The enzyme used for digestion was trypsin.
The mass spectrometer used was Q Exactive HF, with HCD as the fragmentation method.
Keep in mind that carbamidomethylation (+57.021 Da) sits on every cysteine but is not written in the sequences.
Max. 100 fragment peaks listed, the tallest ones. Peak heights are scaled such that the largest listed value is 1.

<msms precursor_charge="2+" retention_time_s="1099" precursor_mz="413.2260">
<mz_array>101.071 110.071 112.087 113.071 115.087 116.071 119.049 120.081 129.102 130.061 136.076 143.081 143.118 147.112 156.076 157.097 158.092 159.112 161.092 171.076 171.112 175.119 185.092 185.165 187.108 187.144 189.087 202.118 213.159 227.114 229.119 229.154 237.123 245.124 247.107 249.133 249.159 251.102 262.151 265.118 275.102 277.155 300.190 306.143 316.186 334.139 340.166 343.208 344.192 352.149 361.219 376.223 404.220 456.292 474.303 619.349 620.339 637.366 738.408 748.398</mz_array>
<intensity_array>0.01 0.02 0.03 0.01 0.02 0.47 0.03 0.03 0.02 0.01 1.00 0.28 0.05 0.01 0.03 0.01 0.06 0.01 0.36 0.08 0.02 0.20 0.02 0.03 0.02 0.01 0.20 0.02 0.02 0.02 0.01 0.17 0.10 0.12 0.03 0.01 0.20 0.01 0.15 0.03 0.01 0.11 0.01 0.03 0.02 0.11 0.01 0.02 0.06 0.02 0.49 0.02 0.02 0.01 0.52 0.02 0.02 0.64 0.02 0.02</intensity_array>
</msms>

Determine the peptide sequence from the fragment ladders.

Precursor record: m/z 413.2260 | charge 2+ | neutral mass 824.437 Da.

y ladder from the C-terminus, baseline water + proton = 19.018:
y1 175.119: +156.101 = R
y2 262.151: +87.032 = S
y3 361.219: +99.068 = V
y4 474.303: +113.084 = L/I
y5 637.366: +163.063 = Y
y6 738.408: +101.042 = T
Last y -> MH+ (whole peptide): 87.04 = S

b series, N-terminal end first, starting from the mass of a proton (1.007):
b2 189.087: +188.080 = tentatively G + M, or S + T, order unknown
b3 352.149: +163.062 = Y

The matching sequence is STYLVSR, which has a calculated mass of 824.439 Da. Note that the steps do not separate L from I.

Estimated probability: 99%
Peak assignments:
* 175.12 = y1
* 262.15 = y2
* 361.22 = y3
* 474.30 = y4
* 637.37 = y5
* 738.41 = y6
* 189.09 = b2
* 352.15 = b3
* 158.09 = y1-NH3
* 245.12 = y2-NH3
* 343.21 = y3-H2O
* 344.19 = y3-NH3
* 456.29 = y4-H2O
* 619.35 = y5-H2O
* 620.34 = y5-NH3
* 171.08 = b2-H2O
* 334.14 = b3-H2O
* 161.09 = a2
* 404.22 = precursor-H2O²⁺
* 159.11 = int. VS-CO
* 185.17 = int. LV-CO
* 187.11 = int. VS
* 213.16 = int. LV
* 237.12 = int. TY-CO
* 247.11 = int. TY-H2O
* 249.16 = int. YL-CO
* 265.12 = int. TY
* 277.16 = int. YL
* 300.19 = int. LVS
* 376.22 = int. YLV
* 112.09 = Imm-R-NH3
* 136.08 = Imm-Y